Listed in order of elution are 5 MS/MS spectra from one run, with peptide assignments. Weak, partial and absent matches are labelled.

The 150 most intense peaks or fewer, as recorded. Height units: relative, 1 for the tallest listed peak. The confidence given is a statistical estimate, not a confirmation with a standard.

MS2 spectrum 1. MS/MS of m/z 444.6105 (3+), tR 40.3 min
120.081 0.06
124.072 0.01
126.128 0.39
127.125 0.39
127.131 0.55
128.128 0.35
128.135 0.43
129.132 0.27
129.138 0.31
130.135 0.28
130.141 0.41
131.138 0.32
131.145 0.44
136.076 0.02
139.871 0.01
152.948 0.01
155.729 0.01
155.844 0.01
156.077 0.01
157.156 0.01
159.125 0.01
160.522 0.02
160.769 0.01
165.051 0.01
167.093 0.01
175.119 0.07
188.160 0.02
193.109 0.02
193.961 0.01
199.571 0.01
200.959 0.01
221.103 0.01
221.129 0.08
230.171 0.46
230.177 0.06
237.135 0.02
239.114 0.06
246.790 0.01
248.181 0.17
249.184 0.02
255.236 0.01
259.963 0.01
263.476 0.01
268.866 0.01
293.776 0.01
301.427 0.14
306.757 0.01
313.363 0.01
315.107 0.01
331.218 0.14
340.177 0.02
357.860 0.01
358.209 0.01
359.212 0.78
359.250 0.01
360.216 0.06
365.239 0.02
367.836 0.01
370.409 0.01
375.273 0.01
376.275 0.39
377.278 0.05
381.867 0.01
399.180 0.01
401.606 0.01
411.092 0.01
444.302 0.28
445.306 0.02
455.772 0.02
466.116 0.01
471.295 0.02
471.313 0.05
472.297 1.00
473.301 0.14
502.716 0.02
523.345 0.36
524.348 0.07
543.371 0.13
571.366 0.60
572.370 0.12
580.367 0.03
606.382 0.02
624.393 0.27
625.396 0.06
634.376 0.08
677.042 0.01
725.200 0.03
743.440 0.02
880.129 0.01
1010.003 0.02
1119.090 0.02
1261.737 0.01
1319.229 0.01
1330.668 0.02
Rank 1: [TMT6plex]-EIVHTFK[TMT6plex] (confidence 0.85)
Intensity explained: 84%
Bonds covered: 6 of 6
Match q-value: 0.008
Protein match: WD repeat domain 36 (Wdr36, Q3TAQ9)
Location: 100-106
Taxon: Mus musculus
Peak annotations:
mz,ion
120.081,imm F
126.128,reporter
127.125,reporter
127.131,reporter
128.128,reporter
128.135,reporter
129.132,reporter
129.138,reporter
130.135,reporter
130.141,reporter
131.138,reporter
131.145,reporter
221.103,int. HT-H2O
230.171,cleaved tag
237.135,int. VH
239.114,int. HT
331.218,a1
359.212,b1
359.250,y1-NH3
360.216,b1 M+1
376.275,y1
377.278,y1 M+1
472.297,b2
473.301,b2 M+1
523.345,y2
524.348,y2 M+1
543.371,a3
571.366,b3
572.370,b3 M+1
606.382,y3-H2O
624.393,y3
625.396,y3 M+1
743.440,y4-H2O

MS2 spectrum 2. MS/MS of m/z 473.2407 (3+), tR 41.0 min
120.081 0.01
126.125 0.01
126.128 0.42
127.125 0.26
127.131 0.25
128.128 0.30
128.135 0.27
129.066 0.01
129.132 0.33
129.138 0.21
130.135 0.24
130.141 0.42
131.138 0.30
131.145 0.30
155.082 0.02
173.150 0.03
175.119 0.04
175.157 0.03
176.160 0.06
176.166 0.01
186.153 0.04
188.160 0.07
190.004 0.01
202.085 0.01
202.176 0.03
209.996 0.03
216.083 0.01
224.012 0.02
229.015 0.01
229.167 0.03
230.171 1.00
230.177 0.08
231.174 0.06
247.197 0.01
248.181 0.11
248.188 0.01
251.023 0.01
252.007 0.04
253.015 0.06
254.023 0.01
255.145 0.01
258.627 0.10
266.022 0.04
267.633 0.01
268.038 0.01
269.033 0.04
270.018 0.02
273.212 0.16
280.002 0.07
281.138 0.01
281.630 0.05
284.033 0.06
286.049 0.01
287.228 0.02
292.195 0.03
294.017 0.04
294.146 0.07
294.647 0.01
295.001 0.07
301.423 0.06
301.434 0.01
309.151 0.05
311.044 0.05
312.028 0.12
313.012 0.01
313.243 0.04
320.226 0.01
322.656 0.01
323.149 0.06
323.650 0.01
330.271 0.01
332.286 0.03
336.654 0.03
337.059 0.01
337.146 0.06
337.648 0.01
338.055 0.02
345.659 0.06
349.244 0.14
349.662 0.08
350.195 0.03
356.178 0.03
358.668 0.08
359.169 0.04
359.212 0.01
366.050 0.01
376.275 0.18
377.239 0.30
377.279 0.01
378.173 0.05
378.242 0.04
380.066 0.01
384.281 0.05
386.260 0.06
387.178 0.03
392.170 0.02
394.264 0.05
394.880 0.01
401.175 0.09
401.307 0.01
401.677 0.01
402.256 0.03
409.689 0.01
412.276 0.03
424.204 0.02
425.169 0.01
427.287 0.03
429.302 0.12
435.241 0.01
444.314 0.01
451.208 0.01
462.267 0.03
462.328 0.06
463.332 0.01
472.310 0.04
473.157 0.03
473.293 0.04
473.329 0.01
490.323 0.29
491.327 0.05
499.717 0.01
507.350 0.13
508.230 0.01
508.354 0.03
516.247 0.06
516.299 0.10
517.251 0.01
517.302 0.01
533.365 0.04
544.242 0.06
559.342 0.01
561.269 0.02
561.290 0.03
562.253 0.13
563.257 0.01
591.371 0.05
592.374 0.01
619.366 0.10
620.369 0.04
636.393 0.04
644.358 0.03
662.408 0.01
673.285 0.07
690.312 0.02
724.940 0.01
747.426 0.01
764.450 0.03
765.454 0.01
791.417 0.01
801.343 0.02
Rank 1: no peptide assigned

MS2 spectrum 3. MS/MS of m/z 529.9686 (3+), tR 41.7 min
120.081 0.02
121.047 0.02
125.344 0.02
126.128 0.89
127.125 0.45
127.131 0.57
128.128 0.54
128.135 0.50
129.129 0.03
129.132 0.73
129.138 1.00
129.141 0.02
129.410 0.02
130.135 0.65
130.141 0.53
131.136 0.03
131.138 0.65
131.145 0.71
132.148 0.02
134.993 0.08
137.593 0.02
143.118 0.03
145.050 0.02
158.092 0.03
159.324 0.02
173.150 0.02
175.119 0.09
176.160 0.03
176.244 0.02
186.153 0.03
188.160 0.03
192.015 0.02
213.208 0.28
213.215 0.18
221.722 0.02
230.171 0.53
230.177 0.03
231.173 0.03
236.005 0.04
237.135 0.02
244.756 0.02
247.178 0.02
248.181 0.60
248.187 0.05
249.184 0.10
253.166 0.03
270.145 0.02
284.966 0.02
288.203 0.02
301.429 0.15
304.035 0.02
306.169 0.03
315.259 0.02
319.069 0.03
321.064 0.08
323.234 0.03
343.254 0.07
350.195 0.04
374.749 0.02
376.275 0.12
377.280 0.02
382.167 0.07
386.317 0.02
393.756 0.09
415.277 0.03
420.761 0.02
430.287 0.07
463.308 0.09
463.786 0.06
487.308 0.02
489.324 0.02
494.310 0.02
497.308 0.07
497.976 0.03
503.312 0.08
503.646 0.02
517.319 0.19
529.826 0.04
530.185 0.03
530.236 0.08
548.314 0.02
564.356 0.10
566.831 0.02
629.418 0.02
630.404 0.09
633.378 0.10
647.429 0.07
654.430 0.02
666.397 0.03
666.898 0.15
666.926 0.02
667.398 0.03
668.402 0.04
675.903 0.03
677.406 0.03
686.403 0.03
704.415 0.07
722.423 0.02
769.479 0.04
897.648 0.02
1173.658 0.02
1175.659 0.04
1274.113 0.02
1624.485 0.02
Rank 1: no peptide assigned

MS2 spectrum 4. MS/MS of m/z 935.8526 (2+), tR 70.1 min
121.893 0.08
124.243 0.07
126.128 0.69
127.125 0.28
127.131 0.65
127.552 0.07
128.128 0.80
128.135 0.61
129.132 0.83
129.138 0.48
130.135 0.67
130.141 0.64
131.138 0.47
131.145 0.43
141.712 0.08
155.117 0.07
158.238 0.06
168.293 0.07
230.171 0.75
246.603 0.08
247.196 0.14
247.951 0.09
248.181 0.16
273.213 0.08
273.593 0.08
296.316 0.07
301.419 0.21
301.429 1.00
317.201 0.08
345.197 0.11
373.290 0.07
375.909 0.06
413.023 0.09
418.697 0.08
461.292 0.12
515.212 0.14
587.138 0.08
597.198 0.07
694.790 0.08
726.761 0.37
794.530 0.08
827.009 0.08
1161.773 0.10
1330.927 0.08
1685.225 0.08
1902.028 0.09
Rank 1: no confident match

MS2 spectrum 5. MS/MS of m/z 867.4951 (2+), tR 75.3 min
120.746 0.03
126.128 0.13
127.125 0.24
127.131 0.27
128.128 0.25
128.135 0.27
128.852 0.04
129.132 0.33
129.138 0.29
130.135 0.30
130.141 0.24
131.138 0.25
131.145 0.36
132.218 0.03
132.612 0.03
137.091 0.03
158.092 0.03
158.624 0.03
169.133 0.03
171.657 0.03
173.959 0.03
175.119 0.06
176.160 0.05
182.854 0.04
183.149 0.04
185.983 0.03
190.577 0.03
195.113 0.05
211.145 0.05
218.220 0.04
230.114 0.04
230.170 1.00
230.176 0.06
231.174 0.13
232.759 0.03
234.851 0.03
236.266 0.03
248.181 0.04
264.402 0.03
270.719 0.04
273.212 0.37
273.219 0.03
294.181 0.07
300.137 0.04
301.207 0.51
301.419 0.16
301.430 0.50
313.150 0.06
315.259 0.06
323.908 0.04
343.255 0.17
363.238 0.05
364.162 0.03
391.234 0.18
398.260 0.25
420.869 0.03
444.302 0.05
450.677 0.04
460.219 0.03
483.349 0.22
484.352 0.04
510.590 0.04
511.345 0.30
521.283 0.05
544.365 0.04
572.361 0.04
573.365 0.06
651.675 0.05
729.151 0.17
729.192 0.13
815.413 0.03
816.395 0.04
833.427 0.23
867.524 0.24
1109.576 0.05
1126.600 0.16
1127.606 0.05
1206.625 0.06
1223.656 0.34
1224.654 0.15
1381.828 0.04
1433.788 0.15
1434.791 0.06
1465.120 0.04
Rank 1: [TMT6plex]-APLPPPVPSQFQAR (confidence 0.75)
Peak annotations:
mz,ion
126.128,reporter
127.125,reporter
127.131,reporter
128.128,reporter
128.135,reporter
129.132,reporter
129.138,reporter
130.135,reporter
130.141,reporter
131.138,reporter
131.145,reporter
158.092,y1-NH3
175.119,y1
183.149,int. PL-CO
195.113,int. PP
211.145,int. PL
230.170,cleaved tag
231.174,cleaved tag M+1
273.212,a1
294.181,int. PPV
301.207,b1
313.150,int. PSQ
391.234,int. PPPV
398.260,b2
460.219,int. PSQF
483.349,a3
484.352,a3 M+1
511.345,b3
521.283,y4
815.413,y7-H2O
816.395,y7-NH3
833.427,y7
1109.576,y10-NH3
1126.600,y10
1127.606,y10 M+1
1206.625,y11-NH3
1223.656,y11
1224.654,y11 M+1
1433.788,y13
1434.791,y13 M+1

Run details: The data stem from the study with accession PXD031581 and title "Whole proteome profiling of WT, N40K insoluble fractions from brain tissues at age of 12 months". The sample was prepared from Mus musculus. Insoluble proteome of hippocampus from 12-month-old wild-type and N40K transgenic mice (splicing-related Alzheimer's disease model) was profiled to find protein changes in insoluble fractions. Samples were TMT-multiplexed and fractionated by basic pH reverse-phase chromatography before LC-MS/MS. Hippocampus extracted with RIPA; insoluble pellet in 8 M urea/2% SDS, in-gel digestion, TMT labeling, basic pH RP-HPLC into 80 fractions, 2.5 h C18 nanoLC gradient, Q Exactive HF data-dependent MS/MS. Sample conditions: run type: fraction series; material: hippocampus; time: 12 months of age; extract: RIPA-insoluble fraction (8 M urea, 2% SDS); tmt mix: wild type and N40K transgenic; fraction: 15. Proteins were digested with trypsin. Instrument used: Q Exactive HF. Fragmentation used: HCD.